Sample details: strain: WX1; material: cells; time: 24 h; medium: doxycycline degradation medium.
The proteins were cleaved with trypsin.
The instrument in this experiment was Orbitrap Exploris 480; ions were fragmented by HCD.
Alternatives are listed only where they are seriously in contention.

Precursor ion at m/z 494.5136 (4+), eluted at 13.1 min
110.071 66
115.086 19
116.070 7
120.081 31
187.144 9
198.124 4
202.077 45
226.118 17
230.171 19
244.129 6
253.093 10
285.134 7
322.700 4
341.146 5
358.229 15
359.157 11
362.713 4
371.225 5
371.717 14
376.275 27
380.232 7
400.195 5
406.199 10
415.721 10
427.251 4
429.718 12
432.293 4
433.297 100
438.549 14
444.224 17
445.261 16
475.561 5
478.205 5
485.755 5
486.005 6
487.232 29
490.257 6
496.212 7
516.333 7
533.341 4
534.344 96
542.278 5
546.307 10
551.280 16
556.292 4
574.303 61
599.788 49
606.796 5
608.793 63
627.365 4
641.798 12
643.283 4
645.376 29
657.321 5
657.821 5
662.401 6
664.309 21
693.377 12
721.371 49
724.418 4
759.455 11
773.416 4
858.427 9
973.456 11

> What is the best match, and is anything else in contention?
- QSEFHDK[+229.1629]DPQTGK[+229.1629] | 0.99

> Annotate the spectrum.
imm H (110.071), imm F (120.081), internal PQ-CO (198.124), internal PQ (226.118), intact tag (230.171), internal HD (253.093), internal FH (285.134), y(4)-H2O++ (322.700), internal DPQ (341.146), y(5)-H2O++ (371.225), y(5)-NH3++ (371.717), y(1) (376.275), y(5)++ (380.232), b(8)+++ (406.199), y(2) (433.297), b(9)+++ (438.549), prec-NH3++++ (490.257), y(3)-H2O (516.333), y(3) (534.344), b(7)-H2O++ (542.278), b(7)++ (551.280), b(8)-H2O++ (599.788), b(8)++ (608.793), y(4)-NH3 (645.376), b(9)++ (657.321), b(9)++ iso1 (657.821), y(4) (662.401), y(5) (759.455)

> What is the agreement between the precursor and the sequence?
A theoretical m/z of 494.5126 puts the error at +2.0 ppm.

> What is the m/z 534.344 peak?
m/z 534.344 represents y(3), namely the last 3 residues (TGK), charge 1+.